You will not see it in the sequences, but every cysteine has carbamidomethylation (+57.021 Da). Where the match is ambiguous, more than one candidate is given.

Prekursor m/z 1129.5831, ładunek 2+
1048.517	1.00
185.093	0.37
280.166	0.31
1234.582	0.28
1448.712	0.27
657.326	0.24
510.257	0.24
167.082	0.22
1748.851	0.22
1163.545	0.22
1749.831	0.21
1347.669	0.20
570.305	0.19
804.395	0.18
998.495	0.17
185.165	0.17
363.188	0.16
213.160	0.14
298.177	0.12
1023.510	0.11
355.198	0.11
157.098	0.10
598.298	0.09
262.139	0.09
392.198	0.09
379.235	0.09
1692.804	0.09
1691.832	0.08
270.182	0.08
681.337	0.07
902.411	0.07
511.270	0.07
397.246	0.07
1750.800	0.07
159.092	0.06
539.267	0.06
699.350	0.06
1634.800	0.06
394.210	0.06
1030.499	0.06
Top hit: VLPSIGGWTLADPFFFFTDK
Est. probability: 99%
Alternative assignments: nothing close
Calculated mass: 2257.1459 Da | Precursor mass error: +2.5 ppm | Explained intensity: 81% | Cleavages seen: 14 of 19 | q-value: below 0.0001 | Observed mass: 2257.152 Da | Residues whose order the peaks leave open: V1-L2, P3-S4, P13-F14, D19-K20
Peak annotations: 262.139 y2; 363.188 y3; 510.257 y4; 657.326 y5; 804.395 y6; 1048.517 y8; 1163.545 y9; 1234.582 y10; 1347.669 y11; 1448.712 y12; 1634.800 y13; 1748.851 y15; 1023.510 y18(2+); 213.160 b2; 397.246 b4; 1030.499 y8-H2O; 379.235 b4-H2O; 185.165 a2; 157.098 internal-PS-CO; 167.082 internal-PS-H2O; 185.093 internal-PS; 280.166 internal-LPS-H2O; 298.177 internal-LPS; 355.198 internal-PSIG; 392.198 internal-PFF; 539.267 internal-PFFF; 598.298 internal-PSIGGW; 159.092 immonium W

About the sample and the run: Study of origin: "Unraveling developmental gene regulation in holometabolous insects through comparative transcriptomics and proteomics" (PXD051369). In terms of species, the sample is from Bombyx mori. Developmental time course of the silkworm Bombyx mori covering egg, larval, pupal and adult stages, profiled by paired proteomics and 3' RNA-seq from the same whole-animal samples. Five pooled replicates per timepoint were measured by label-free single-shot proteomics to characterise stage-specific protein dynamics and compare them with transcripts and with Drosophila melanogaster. Enzyme used for proteolysis: trypsin. Acquired on Orbitrap Exploris 480 with HCD.